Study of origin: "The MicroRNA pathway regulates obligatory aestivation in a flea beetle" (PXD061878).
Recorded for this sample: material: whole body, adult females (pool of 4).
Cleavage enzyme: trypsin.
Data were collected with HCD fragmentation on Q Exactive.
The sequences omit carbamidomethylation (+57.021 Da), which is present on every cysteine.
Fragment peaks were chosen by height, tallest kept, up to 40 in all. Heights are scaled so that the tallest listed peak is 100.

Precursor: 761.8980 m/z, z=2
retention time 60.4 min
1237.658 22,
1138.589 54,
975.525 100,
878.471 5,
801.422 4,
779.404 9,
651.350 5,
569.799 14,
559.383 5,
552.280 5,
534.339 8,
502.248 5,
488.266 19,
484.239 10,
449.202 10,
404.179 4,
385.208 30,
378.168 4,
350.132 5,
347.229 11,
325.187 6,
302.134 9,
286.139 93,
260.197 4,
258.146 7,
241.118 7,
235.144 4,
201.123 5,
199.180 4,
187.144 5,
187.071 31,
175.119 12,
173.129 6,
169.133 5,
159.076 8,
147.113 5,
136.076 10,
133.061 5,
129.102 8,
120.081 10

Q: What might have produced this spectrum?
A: DAVVYPVQVTFER 99%

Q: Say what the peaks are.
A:
| m/z | ion |
|---|---|
| 175.119 | y1 |
| 552.280 | y4 |
| 651.350 | y5 |
| 779.404 | y6 |
| 878.471 | y7 |
| 975.525 | y8 |
| 488.266 | y8^2+ |
| 1138.589 | y9 |
| 569.799 | y9^2+ |
| 1237.658 | y10 |
| 187.071 | b2 |
| 286.139 | b3 |
| 385.208 | b4 |
| 159.076 | a2 |
| 258.146 | a3 |
| 173.129 | internal VT-CO |
| 201.123 | internal VT |
| 325.187 | internal PVQ |
| 378.168 | internal TFE |
| 120.081 | immonium F |
| 136.076 | immonium Y |